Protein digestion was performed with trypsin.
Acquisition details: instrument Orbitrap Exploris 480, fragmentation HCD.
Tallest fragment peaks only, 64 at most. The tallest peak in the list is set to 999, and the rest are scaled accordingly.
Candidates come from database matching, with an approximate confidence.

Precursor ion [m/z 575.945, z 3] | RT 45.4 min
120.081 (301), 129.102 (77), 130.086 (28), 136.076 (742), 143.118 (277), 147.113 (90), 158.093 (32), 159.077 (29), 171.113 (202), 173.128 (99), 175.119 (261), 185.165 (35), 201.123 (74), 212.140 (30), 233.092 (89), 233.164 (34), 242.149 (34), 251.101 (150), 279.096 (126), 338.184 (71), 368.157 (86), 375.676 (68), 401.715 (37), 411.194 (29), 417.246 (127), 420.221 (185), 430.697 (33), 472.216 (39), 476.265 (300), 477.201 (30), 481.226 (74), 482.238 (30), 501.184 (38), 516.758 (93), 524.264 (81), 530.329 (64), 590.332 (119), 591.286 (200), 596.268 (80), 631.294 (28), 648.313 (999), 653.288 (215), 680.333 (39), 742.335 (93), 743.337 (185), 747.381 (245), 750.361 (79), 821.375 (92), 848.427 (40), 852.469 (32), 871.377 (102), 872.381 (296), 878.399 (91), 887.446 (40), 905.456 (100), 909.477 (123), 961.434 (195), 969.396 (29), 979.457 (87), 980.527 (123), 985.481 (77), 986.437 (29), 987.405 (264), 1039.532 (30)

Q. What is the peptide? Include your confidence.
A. TEHLDGPAGTVGDGLMR [0.99]

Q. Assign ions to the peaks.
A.
175.119,y1 +R
476.265,y4 +GLM
591.286,y5 +D
648.313,y6 +G
747.381,y7 +V
848.427,y8 +T
905.456,y9 +G
368.157,b3 +TEH
596.268,b5 +LD
653.288,b6 +G
375.676,b7++ +P
821.375,b8 +A
411.194,b8++
878.399,b9 +G
979.457,b10 +T
158.093,y1-NH3
631.294,y6-NH3
887.446,y9-H2O
430.697,b9-H2O++
961.434,b10-H2O
481.226,b10-H2O++
143.118,int GL-CO
159.077,int GT
171.113,int GL
173.128,int TV-CO
201.123,int TV